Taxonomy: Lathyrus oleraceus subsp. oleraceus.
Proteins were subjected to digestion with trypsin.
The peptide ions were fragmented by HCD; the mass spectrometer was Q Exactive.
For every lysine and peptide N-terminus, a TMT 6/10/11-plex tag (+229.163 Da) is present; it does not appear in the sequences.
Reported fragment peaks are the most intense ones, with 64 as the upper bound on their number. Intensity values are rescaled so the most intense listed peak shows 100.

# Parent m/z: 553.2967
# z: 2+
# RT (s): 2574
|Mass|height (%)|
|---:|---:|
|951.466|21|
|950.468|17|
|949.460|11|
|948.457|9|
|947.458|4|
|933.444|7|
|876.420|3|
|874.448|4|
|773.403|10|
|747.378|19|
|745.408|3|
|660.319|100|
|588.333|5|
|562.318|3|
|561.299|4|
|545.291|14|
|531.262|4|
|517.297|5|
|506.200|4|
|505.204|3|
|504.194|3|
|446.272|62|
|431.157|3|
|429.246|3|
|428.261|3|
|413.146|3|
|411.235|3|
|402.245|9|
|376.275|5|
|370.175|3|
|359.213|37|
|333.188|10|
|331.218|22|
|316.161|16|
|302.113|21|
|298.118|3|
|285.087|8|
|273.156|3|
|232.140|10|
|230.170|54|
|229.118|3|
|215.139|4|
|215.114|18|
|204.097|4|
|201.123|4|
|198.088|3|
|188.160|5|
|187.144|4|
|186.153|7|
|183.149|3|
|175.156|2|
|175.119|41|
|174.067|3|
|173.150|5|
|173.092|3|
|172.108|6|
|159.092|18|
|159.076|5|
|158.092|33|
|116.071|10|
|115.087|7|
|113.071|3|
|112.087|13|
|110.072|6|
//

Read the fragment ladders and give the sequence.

The precursor at m/z 553.2967, charge 2+, has a neutral mass of 1104.579 Da.

The y series is read from the C-terminus and starts from water plus a proton (19.018):
y1 175.119: +156.101 = R
y2 232.140: +57.021 = G
y3 333.188: +101.048 = T
y4 446.272: +113.084 = L/I
y5 561.299: +115.027 = D
y6 747.378: +186.079 = W
Step from the final y ion to the whole peptide (MH+): 358.21 = E with the terminal +229.16

Take a proton (1.007) as the start and read the b series from the N-terminus:
b1 359.213: +358.206 = E with the terminal +229.16
b2 545.291: +186.078 = W
b3 660.319: +115.028 = D
b4 773.403: +113.084 = L/I
b5 874.448: +101.045 = T
Subtract the last b ion from the whole peptide (MH+, less water): 213.13 = perhaps G + R, or N + V (order unknown)

Matched to EWDITGR, 1104.577 Da calc. The steps do not tell L from I, so the letters chosen there are not shown by the ladders.

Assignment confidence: high, 99%
Matched peaks: 112.087 Imm-R-17 | 158.092 y1-17 | 159.076 internal-TG | 159.092 Imm-W | 175.119 y1 | 187.144 internal-IT-28 | 201.123 internal-DI-28 | 215.114 y2-17 | 215.139 internal-IT | 229.118 internal-DI | 230.170 tag ion | 232.140 y2 | 302.113 internal-WD | 316.161 y3-17 | 331.218 a1 | 333.188 y3 | 359.213 b1 | 428.261 y4-18 | 429.246 y4-17 | 446.272 y4 | 517.297 a2 | 545.291 b2 | 561.299 y5 | 660.319 b3 | 745.408 a4 | 747.378 y6 | 773.403 b4 | 874.448 b5